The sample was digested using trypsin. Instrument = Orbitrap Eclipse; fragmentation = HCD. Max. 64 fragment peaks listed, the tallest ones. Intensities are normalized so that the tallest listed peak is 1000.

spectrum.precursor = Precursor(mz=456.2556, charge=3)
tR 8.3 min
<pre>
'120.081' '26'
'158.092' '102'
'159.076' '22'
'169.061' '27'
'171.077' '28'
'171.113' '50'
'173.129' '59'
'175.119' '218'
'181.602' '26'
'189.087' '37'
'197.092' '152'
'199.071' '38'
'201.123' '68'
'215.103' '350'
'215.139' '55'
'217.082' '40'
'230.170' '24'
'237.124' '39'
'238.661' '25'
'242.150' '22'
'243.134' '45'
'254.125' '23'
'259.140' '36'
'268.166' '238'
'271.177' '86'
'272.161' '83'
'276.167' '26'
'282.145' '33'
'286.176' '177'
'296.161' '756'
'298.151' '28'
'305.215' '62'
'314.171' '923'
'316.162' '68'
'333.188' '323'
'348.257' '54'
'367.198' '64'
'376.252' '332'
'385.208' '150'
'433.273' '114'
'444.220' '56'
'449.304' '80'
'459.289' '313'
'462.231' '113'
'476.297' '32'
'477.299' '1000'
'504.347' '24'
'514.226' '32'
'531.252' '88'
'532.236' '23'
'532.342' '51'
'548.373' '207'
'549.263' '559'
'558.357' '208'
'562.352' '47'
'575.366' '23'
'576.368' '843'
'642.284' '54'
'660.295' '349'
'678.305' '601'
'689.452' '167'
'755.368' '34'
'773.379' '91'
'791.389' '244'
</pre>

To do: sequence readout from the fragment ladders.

The precursor at m/z 456.2556, charge 3+, has a neutral mass of 1365.745 Da.

Beginning at water plus a proton (19.018), read the y ions from the C-terminus:
y1 175.119: +156.101 = R
y2 276.167: +101.048 = T
y3 333.188: +57.021 = G
y4 462.231: +129.043 = E
y5 549.263: +87.032 = S
y6 678.305: +129.042 = E
y7 791.389: +113.084 = L/I
What remains between the final y ion and the whole peptide (MH+)? 575.36 = unidentified residues

From the N-terminus, the b series, with one proton (1.007) as its origin:
b1 376.252: +375.245 = A with the terminal +304.21
b2 477.299: +101.047 = T
b3 576.368: +99.069 = V
b4 689.452: +113.084 = L/I

Answer: the peptide is [TMTpro]-ATVLESEGTR, with calculated mass 1365.742 Da. These steps cannot tell L from I.

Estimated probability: 99%
Annotation: 158.092 is y1-NH3, 159.076 is internal-GT, 173.129 is internal-TV-CO, 175.119 is y1, 189.087 is internal-ES-CO, 199.071 is internal-ES-H2O, 201.123 is internal-TV, 215.139 is internal-LE-CO, 217.082 is internal-ES, 243.134 is internal-LE, 259.140 is y2-NH3, 276.167 is y2, 305.215 is tag ion, 316.162 is y3-NH3, 333.188 is y3, 348.257 is a1, 376.252 is b1, 444.220 is y4-H2O, 449.304 is a2, 459.289 is b2-H2O, 462.231 is y4, 477.299 is b2, 531.252 is y5-H2O, 532.236 is y5-NH3, 548.373 is a3, 549.263 is y5, 558.357 is b3-H2O, 576.368 is b3, 660.295 is y6-H2O, 678.305 is y6, 689.452 is b4, 773.379 is y7-H2O, 791.389 is y7